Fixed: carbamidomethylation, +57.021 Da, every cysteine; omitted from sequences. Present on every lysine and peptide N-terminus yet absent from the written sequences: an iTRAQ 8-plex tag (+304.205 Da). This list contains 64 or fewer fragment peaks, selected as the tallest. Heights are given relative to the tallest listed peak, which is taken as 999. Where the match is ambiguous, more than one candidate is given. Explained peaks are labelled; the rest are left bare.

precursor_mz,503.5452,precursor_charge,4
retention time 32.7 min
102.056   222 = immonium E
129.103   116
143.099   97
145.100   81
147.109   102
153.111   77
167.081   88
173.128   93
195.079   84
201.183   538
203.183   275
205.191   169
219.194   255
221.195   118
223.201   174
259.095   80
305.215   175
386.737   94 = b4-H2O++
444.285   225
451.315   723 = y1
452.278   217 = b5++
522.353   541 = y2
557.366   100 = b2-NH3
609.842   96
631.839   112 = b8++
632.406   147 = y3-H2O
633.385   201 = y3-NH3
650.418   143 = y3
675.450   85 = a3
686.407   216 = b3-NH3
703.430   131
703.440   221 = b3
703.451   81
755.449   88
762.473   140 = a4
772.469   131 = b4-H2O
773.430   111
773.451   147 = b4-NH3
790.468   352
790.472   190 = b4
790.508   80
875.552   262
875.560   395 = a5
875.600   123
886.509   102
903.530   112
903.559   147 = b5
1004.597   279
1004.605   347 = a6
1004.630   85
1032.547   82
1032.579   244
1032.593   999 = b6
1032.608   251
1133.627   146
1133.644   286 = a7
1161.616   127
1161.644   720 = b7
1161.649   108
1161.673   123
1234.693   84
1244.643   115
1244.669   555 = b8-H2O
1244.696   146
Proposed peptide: RLESLEETVQAK, probability 0.99
PTMs: only the fixed ones; Chemical formula: C73[13C]14H151N23[15N]2O28; Theoretical neutral mass: 2010.1571 Da; Error: -2.7 ppm; Share of listed intensity explained: 54%; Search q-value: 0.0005; Source protein: Coronin (CORO1A, A0ABI7ZW80); Residues: 463-474; Taxon: Felis catus; Precursor neutral mass: 2010.152 Da; Residues the ladder does not order: R1-E3

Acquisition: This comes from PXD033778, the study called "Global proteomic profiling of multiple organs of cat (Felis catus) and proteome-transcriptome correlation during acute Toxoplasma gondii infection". The sample analysed here came from Felis catus. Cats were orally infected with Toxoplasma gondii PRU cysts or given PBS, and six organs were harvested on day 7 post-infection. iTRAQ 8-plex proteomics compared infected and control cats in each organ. The sample: time: 7 days post-infection. The protease here was trypsin. The measurements were made on TripleTOF 5600.